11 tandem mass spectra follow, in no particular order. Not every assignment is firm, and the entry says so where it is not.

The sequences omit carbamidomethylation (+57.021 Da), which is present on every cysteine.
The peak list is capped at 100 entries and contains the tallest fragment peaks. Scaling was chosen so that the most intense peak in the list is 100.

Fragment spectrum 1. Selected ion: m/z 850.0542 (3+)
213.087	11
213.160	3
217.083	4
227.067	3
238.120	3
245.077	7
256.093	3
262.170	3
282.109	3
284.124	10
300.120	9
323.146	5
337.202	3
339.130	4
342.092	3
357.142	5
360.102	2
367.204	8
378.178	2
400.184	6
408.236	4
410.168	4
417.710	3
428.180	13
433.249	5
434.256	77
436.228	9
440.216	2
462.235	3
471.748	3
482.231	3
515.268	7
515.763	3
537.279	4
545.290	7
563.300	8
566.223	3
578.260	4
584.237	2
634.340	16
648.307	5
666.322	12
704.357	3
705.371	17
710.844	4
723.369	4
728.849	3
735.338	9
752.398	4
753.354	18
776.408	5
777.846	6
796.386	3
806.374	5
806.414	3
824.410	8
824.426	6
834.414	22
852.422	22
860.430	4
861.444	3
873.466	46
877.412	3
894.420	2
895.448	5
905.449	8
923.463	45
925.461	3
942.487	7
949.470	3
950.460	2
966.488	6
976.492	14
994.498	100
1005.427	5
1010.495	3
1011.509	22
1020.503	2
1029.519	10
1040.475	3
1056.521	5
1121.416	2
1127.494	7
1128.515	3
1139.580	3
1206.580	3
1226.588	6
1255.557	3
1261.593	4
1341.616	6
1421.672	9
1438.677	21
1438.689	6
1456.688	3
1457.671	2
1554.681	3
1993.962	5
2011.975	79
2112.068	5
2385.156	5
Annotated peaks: {"internal PD": 213.09, "internal ES": 217.08, "y2-H2O": 262.17, "internal PDS-H2O": 282.11, "internal APD": 284.12, "internal PDS": 300.12, "b4": 323.15, "y3": 337.20, "internal PDSG": 357.14, "a5": 408.24, "b9-H2O++": 417.71, "internal PDSGA": 428.18, "y4": 434.26, "b5": 436.23, "internal PAAAE": 440.22, "b10++": 462.24, "y10-H3PO4++": 471.75, "y11-H3PO4++": 515.27, "b6": 537.28, "y5-H2O": 545.29, "y5": 563.30, "y6": 634.34, "b7-H2O": 648.31, "b7": 666.32, "y7": 705.37, "y16-H3PO4++": 728.85, "b8-H2O": 735.34, "b8": 753.35, "y8": 776.41, "y16++": 777.85, "a9": 824.43, "b9-H2O": 834.41, "b9": 852.42, "y9": 873.47, "b10-H2O": 905.45, "b10": 923.46, "y10-H3PO4": 942.49, "b11-H2O": 976.49, "b11": 994.50, "y11-H3PO4": 1029.52, "y10": 1040.48, "y11": 1127.49, "b13": 1206.58, "y13": 1255.56, "b16": 1421.67, "y16-H3PO4": 1456.69, "y16": 1554.68}
Hits:
1) GGAHLTESVAAPDSGASS[Phospho]PAAAEPGEK[Label:2H(4)] (0.99)
Monoisotopic mass: 2547.1428 Da; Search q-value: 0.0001; Protein's organism: Homo sapiens; Stretches of unproven order: G1-H4, P12-D13, G15-A16, G25-K27

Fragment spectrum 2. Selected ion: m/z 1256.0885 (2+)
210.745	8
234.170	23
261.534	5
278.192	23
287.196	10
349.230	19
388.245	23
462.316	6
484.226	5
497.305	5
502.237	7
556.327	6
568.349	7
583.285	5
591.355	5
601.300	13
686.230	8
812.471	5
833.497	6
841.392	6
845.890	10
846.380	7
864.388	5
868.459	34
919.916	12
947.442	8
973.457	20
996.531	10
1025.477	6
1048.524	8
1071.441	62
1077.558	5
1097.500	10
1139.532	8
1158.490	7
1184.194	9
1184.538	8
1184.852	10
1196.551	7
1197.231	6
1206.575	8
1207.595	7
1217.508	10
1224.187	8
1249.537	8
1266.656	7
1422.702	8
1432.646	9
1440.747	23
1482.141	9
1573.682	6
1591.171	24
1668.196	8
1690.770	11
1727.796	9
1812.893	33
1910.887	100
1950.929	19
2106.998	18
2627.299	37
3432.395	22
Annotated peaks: {"y2": 278.19, "b5-H2O": 484.23, "b5": 502.24, "b6-H2O": 583.29, "b6": 601.30, "y18-NH3++": 947.44, "y9-H3PO4": 973.46, "y21-H3PO4++": 1048.52, "y9": 1071.44, "b15": 1440.75, "y18-H3PO4": 1812.89, "y18": 1910.89, "y20": 2107.00}
Hits:
1) SMVSPVPSPTGTISVPNSCPAS[Phospho]PR[Label:13C(6)] (0.85)
2) SMVSPVPSPTGTISVPNS[Phospho]CPASPR[Label:13C(6)] (0.05)
These differ only in where the modification sits.
Monoisotopic mass: 2510.1642 Da; Protein's organism: Homo sapiens; Stretches of unproven order: S1-S4, P7-V15, P16-S22, P23-R24

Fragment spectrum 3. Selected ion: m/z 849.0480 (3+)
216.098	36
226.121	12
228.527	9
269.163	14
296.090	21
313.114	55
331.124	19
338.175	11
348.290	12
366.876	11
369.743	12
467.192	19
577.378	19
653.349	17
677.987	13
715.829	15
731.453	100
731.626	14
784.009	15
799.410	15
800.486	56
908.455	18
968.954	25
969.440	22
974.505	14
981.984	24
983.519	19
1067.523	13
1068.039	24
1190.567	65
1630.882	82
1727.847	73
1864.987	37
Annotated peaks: {"b3-H3PO4": 313.11, "y5": 577.38, "y7": 731.45, "y17++": 908.46, "y18++": 981.98, "y19-H3PO4++": 983.52, "y20++": 1068.04, "y16-H3PO4": 1630.88, "y18-H3PO4": 1864.99}
Hits:
1) S[Phospho]QDATFSPGSEQAEK[Label:2H(4)]S[Phospho]PGPIVSR[Label:13C(6)] (0.50)
2) SQDAT[Phospho]FSPGSEQAEK[Label:2H(4)]S[Phospho]PGPIVSR[Label:13C(6)] (0.35)
3) SQDATFS[Phospho]PGSEQAEK[Label:2H(4)]S[Phospho]PGPIVSR[Label:13C(6)] (0.05)
These differ only in where the modification sits.
Protein's organism: Homo sapiens

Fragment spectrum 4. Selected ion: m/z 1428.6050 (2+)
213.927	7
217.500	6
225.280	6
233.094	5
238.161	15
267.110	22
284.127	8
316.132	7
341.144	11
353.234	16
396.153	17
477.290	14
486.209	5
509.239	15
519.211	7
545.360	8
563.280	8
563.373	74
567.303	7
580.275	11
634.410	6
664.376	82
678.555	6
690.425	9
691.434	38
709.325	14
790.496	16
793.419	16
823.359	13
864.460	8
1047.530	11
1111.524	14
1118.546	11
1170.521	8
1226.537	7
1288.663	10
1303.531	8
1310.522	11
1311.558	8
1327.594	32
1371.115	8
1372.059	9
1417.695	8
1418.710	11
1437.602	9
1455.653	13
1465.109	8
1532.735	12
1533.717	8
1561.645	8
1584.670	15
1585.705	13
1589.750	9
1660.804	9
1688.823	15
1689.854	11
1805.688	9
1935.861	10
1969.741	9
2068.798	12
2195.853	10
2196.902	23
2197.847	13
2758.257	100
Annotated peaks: {"b2": 267.11, "y3": 353.23, "b3": 396.15, "b4": 509.24, "y5-H2O": 545.36, "y5": 563.37, "b5": 580.28, "y6": 634.41, "y7": 691.43, "b6": 709.33, "y8": 790.50, "b7": 823.36, "b15-H3PO4": 1805.69, "b19-H3PO4": 2195.85}
Hits:
1) HEELAENYS[Phospho]DDFEDEYVGAPLTTK[Label:2H(4)] (0.90)
2) HEELAENYSDDFEDEY[Phospho]VGAPLTTK[Label:2H(4)] (0.05)
These differ only in where the modification sits.
Monoisotopic mass: 2855.2001 Da; Protein's organism: Homo sapiens; Stretches of unproven order: H1-E2, Y8-Y16, P20-L21, T22-K24

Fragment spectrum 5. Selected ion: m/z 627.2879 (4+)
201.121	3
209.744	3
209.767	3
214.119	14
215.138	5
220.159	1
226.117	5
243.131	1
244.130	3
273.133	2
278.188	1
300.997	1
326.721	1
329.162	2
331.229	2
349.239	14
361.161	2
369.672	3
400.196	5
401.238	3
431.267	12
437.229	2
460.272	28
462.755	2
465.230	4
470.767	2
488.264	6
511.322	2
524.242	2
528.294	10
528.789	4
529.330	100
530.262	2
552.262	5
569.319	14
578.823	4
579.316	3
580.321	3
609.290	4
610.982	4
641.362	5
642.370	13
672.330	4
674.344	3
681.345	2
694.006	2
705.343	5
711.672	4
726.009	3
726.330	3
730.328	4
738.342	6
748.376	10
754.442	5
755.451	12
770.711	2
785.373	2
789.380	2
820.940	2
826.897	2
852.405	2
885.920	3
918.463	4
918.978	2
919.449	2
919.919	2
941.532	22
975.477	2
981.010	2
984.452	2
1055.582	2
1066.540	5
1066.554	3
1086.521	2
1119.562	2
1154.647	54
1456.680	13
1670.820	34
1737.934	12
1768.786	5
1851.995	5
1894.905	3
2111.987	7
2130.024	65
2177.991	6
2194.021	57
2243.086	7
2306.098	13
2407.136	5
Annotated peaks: {"b2": 215.14, "y5-NH3++": 361.16, "y5++": 369.67, "y3": 465.23, "y4-CH4SO": 488.26, "y8++": 524.24, "y4": 552.26, "y5-CH4SO": 674.34, "b12-H3PO4++": 681.35, "y17+++": 726.33, "b12++": 730.33, "y5": 738.34, "b15-H3PO4": 1670.82, "b15": 1768.79, "y18-H3PO4": 2194.02}
Hits:
1) TLDS[Phospho]DEER[Label:13C(6)]PR[Label:13C(6)]PAPPDWSHM[Oxidation]R[Label:13C(6)] (0.80)

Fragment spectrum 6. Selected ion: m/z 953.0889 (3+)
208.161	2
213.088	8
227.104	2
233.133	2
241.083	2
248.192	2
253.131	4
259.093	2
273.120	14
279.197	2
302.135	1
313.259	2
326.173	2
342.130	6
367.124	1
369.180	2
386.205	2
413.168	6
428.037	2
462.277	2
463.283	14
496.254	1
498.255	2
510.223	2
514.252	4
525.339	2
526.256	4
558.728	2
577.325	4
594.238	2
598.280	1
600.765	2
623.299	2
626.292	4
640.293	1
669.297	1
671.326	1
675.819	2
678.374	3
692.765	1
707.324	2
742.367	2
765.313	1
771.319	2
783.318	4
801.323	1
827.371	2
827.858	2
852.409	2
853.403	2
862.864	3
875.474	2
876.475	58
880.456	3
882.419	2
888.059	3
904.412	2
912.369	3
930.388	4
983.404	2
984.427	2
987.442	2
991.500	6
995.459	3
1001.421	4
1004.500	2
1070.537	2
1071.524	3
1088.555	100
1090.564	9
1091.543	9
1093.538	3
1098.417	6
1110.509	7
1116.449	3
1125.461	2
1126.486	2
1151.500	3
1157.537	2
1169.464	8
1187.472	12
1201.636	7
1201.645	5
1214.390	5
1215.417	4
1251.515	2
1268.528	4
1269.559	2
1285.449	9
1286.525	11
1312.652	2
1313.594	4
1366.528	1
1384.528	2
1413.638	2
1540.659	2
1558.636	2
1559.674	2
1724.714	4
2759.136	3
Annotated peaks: {"y2": 208.16, "internal PD": 213.09, "b2-H2O": 241.08, "b2": 259.09, "internal SGQ": 273.12, "y3": 279.20, "internal TEA": 302.14, "internal LPD": 326.17, "internal SGQL": 386.21, "y5": 463.28, "y10++": 496.25, "y6": 577.33, "y7": 678.37, "b8-H3PO4": 801.32, "y9": 876.48, "y10": 991.50, "y11-H2O": 1070.54, "y11-NH3": 1071.52, "y11": 1088.56, "b12-H3PO4": 1187.47, "y12": 1201.64, "b12": 1285.45, "b13": 1384.53}
Hits:
1) EEGS[Phospho]LSDTEADAVSGQLPDPTTNPSAGK[Label:2H(4)] (0.55)
2) EEGSLS[Phospho]DTEADAVSGQLPDPTTNPSAGK[Label:2H(4)] (0.30)
3) EEGSLSDT[Phospho]EADAVSGQLPDPTTNPSAGK[Label:2H(4)] (0.15)
These differ only in where the modification sits.
Protein's organism: Homo sapiens

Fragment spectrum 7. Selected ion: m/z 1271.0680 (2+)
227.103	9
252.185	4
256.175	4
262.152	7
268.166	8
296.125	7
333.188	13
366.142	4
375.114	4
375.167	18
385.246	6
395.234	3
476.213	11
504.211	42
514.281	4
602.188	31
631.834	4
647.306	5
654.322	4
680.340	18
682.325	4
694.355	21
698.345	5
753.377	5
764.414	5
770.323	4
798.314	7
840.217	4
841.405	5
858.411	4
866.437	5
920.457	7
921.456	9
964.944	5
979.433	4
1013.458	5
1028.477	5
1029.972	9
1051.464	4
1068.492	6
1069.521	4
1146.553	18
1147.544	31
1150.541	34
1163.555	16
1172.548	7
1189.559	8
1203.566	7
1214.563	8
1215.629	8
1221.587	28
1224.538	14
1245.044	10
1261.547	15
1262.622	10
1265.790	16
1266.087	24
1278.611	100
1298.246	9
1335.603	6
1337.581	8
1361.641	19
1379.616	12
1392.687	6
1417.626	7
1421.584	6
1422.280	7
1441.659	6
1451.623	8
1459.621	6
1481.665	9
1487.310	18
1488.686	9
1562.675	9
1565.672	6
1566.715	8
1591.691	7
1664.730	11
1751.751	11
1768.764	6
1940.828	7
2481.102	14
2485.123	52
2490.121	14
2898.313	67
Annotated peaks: {"y2": 262.15, "b3-H2O": 268.17, "y3": 333.19, "b4": 385.25, "b5": 514.28, "y6": 680.34, "b9-H2O": 858.41, "y8": 866.44, "b12-H3PO4": 1163.56, "b12": 1261.55, "y14": 1278.61, "y15-H3PO4": 1361.64, "y15": 1459.62, "b17-H3PO4": 1488.69}
Hits:
1) ATLVESSTSGFT[Phospho]PGGGGSSVSM[Oxidation]IASR via the M+2 peak (0.75)

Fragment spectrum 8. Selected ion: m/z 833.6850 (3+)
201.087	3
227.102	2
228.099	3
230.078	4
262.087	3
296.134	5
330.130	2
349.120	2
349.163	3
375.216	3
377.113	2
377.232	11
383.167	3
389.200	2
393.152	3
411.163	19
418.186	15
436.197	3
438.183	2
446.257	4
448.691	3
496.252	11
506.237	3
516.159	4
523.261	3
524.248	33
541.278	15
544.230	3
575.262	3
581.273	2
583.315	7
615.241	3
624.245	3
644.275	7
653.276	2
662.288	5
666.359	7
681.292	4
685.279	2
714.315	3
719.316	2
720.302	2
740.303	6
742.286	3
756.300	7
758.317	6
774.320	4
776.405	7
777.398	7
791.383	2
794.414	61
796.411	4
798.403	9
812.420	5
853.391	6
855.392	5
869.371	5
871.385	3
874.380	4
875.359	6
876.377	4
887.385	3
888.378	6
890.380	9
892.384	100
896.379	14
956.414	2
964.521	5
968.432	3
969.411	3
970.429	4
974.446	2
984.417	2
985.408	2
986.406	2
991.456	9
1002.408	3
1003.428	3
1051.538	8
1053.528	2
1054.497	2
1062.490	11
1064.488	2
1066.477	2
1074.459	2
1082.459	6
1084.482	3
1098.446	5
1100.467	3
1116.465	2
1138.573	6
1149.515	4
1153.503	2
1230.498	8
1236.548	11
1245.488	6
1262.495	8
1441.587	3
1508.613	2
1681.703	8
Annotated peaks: {"internal PE": 227.10, "internal DN": 230.08, "b3": 296.13, "internal PNH": 349.16, "y3": 377.23, "a4": 383.17, "b4-H2O": 393.15, "b4": 411.16, "y7-NH3++": 438.18, "y4-H3PO4": 446.26, "a5": 496.25, "b5-H2O": 506.24, "internal PNHS[Phospho]": 516.16, "b5": 524.25, "y4": 544.23, "y10++": 575.26, "y5-H3PO4": 583.32, "y5": 681.29, "y7-H3PO4": 794.41, "y7-H2O": 874.38, "y7-NH3": 875.36, "y7": 892.38, "y9-H3PO4": 964.52, "b17-H2O++": 969.41, "y8": 991.46, "y10-H3PO4": 1051.54, "y9": 1062.49, "y10": 1149.52}
Hits:
1) HGTDLWIDNMS[Phospho]SAVPNHS[Phospho]PEK[Label:2H(4)] (0.95)
Monoisotopic mass: 2498.0277 Da; Protein's organism: Homo sapiens; Stretches of unproven order: H1-T3, W6-S11, P15-N16, P19-K21

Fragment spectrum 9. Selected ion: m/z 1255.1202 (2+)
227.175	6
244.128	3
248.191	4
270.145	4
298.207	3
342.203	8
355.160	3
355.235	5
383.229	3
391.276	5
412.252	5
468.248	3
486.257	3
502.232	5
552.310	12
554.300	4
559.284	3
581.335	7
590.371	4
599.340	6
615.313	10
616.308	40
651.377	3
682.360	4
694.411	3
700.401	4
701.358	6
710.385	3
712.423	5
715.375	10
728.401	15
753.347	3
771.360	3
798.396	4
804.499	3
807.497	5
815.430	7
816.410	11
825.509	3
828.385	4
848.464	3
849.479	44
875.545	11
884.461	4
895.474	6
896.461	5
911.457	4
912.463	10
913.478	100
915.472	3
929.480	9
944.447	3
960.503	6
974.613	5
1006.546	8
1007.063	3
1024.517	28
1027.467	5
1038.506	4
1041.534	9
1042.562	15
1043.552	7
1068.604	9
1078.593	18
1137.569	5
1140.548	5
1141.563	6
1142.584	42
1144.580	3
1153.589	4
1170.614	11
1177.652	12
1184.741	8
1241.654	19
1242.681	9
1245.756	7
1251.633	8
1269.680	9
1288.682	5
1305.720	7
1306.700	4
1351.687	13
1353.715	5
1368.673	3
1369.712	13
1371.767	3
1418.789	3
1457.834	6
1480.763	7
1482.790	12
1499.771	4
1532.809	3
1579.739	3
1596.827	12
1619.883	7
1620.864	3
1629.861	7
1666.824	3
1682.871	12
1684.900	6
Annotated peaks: {"b2": 227.18, "y2": 298.21, "b3": 342.20, "y3": 412.25, "internal PTVGM[Oxidation]": 502.23, "y5-CH4SO": 552.31, "y4": 559.28, "b6-H3PO4": 615.31, "y5": 616.31, "y6-CH4SO": 651.38, "y6": 715.38, "b7-H3PO4": 728.40, "b8-H3PO4": 815.43, "y8-CH4SO": 849.48, "y8-H2O": 895.47, "y8-NH3": 896.46, "y8": 913.48, "b9-H3PO4": 929.48, "y9-NH3": 1024.52, "y9": 1041.53, "b10-H3PO4": 1042.56, "y10-CH4SO": 1078.59, "b10": 1140.55, "y10": 1142.58, "b11-H3PO4": 1170.61, "y11-CH4SO": 1177.65, "y11": 1241.65, "b12-H3PO4": 1269.68, "y12-CH4SO": 1305.72, "y12-H2O": 1351.69, "y12": 1369.71, "y13-CH4SO": 1418.79, "y13": 1482.79, "b14-NH3": 1579.74, "y14": 1596.83, "y15-CH4SO": 1619.88}
Hits:
1) LLDFGS[Phospho]LSNLQVTQPTVGM[Oxidation]NFK[Label:2H(4)] (0.85)
2) LLDFGSLS[Phospho]NLQVTQPTVGM[Oxidation]NFK[Label:2H(4)] (0.10)
These differ only in where the modification sits.
Monoisotopic mass: 2508.2273 Da; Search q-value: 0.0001; Protein's organism: Homo sapiens; Stretches of unproven order: F4-S8, P15-T16, F21-K22

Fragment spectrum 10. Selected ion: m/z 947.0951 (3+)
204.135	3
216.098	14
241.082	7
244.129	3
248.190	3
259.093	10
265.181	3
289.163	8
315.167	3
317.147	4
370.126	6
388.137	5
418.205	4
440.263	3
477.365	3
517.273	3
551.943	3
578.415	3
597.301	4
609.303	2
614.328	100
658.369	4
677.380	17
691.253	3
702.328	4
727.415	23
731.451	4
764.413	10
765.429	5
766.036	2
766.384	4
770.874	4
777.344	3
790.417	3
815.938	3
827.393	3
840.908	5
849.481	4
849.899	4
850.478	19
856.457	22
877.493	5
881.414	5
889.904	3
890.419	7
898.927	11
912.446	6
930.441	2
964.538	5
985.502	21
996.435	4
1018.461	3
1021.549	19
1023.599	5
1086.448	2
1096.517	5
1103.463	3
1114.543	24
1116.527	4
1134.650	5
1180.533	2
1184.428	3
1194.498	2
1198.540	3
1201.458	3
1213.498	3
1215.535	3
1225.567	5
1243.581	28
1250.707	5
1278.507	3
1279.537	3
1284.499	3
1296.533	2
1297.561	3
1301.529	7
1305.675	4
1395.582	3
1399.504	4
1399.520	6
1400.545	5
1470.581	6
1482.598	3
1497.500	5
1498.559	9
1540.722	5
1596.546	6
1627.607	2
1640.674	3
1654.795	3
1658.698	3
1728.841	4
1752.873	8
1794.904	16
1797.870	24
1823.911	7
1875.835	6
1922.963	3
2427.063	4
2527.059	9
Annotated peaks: {"y2": 265.18, "y6": 677.38, "y7": 764.41, "y8": 877.49, "y17-NH3++": 881.41, "y9": 964.54, "y10": 1021.55, "y11": 1134.65, "b25-NH3++": 1279.54, "y13": 1305.68}
Hits:
1) S[Phospho]SQGTESGK[Label:2H(4)]DSEQENGLGSLSPSDLNK[Label:2H(4)] (0.30)
2) SSQGT[Phospho]ESGK[Label:2H(4)]DSEQENGLGSLSPSDLNK[Label:2H(4)] (0.20)
3) SSQGTESGK[Label:2H(4)]DS[Phospho]EQENGLGSLSPSDLNK[Label:2H(4)] (0.15)
4) SS[Phospho]QGTESGK[Label:2H(4)]DSEQENGLGSLSPSDLNK[Label:2H(4)] (0.15)
These differ only in where the modification sits.

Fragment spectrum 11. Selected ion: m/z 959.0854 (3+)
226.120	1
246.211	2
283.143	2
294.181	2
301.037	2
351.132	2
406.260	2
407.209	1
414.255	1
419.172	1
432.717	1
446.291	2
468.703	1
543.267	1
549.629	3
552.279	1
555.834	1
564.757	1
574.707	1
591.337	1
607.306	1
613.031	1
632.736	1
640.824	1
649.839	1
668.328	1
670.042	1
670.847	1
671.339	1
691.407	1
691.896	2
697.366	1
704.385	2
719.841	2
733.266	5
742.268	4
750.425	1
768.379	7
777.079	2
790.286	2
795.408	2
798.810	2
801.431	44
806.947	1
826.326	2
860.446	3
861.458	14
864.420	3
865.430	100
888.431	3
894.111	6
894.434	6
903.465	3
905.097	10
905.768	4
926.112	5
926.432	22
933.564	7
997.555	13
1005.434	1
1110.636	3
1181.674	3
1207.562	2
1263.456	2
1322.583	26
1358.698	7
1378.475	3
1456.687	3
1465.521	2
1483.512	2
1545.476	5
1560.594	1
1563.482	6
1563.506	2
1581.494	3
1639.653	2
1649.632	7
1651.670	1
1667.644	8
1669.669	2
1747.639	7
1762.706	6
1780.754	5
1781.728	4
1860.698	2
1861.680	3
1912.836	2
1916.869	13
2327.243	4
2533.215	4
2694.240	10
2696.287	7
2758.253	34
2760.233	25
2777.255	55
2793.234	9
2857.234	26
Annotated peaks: {"y4": 543.27, "y10++": 591.34, "y12++": 691.41, "y6-CH4SO": 704.39, "b13-H3PO4++": 742.27, "y6": 768.38, "b14-H3PO4++": 798.81, "y7-CH4SO": 801.43, "y7": 865.43, "p-H3PO4+++": 926.43, "y8": 997.56, "y9": 1110.64, "y10": 1181.67, "b13-H3PO4": 1483.51, "b13-H2O": 1563.48, "b13": 1581.49, "b15-H3PO4": 1667.64, "b16-H3PO4": 1780.75, "b16-H2O": 1860.70, "b16-NH3": 1861.68, "b17-H3PO4": 1912.84, "y22-H3PO4": 2533.22}
Hits:
1) EDS[Phospho]MEDR[Label:13C(6)]GEEDDSLAIK[Label:2H(4)]PPQQM[Oxidation]SR[Label:13C(6)] (0.90)
Monoisotopic mass: 2874.2389 Da; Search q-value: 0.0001; Stretches of unproven order: E1-D12, P19-Q20, Q21-R24

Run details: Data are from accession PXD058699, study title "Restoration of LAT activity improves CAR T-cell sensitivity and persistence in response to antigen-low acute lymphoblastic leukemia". Sample origin: Homo sapiens. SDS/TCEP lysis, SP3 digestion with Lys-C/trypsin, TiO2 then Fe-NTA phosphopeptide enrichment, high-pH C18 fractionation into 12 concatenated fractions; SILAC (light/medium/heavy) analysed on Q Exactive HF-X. The protein sample was treated with trypsin for digestion. Acquisition instrument: Q Exactive HF-X. The peak lists were processed by MaxQuant, which moves fragments of known charge to their 1+ m/z.